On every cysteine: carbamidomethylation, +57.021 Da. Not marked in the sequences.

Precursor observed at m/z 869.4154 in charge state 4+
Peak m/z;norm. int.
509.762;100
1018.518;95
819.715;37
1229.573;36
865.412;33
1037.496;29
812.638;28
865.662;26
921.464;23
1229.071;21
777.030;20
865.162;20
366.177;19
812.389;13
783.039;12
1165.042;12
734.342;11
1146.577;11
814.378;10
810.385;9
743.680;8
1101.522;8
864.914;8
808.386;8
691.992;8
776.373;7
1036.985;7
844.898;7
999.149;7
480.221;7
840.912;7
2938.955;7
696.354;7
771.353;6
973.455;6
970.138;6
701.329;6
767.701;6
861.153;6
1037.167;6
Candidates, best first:
* DLHNSGFLQHHQHHQQQQQQPPQQQQHR, probability 90%
PTMs: none
Molecular formula: C146H216N56O45
Theoretical neutral mass: 3473.6335 Da
Precursor error: -0.3 ppm
Explained intensity: 80%
Backbone bonds with an ion: 11 of 27
Assignments: y8++ (509.762) | y8 (1018.518) | b20+++ (819.715) | b20++ isotope (1229.573) | precursor-NH3++++ isotope (865.412) | y26++++ isotope (812.638) | precursor-NH3++++ 2nd isotope (865.662) | y7 (921.464) | b20++ (1229.071) | b19+++ (777.030) | precursor-NH3++++ (865.162) | b3 (366.177) | y26++++ (812.389) | b19++ (1165.042) | b18+++ (734.342) | y9 (1146.577) | precursor-H2O++++ (864.914) | b17++ (1036.985) | b14++ (844.898) | y24+++ (999.149) | b4 (480.221) | y5 (696.354) | y23+++ (970.138) | y25+++ (1037.167)

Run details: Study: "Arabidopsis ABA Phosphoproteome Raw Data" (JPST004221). Organism: Arabidopsis thaliana. Sample conditions: strain: Col-0; genotype: wild type; material: shoot; treatment: abscisic acid (ABA); dose: 50 µM; time: 90 min; extract: phosphopeptide enrichment (HAMMOC). Digestion: trypsin. Fragmentation by HCD; spectra measured on Q Exactive.